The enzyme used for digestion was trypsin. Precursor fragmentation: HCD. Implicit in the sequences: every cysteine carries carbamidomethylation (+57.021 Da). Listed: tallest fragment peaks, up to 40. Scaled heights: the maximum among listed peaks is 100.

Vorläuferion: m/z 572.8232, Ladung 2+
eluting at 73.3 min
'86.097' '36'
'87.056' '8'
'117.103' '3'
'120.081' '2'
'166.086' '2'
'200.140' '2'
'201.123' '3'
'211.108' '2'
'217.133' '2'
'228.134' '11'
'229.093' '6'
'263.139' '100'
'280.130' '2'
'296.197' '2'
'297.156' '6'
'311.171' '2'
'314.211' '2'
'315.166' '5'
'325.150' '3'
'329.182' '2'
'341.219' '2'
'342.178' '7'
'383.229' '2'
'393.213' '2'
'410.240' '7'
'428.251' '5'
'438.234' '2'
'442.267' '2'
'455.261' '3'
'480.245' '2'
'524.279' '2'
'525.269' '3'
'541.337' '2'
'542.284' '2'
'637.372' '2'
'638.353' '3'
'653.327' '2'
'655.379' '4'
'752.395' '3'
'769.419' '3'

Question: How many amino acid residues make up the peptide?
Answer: 10 residues.

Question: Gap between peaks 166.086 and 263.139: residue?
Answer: The gap equals 97.053 and corresponds to proline (P), which has a residue mass of 97.053.

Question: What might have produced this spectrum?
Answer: VQSLLNNIPF [99%]

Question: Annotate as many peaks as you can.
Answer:
Imm-L/I	86.097
Imm-N	87.056
Imm-F	120.081
y1	166.086
a2	200.140
int. SL	201.123
b2-NH3	211.108
b2	228.134
int. NN	229.093
y2	263.139
b3-H2O	297.156
int. QSL-H2O	311.171
b3	315.166
int. QSL	329.182
int. LLN	341.219
int. LNN	342.178
b4-H2O	410.240
b4	428.251
int. QSLL	442.267
int. LLNN	455.261
b5	541.337
b6-H2O	637.372
b6-NH3	638.353
b6	655.379
b7-NH3	752.395
b7	769.419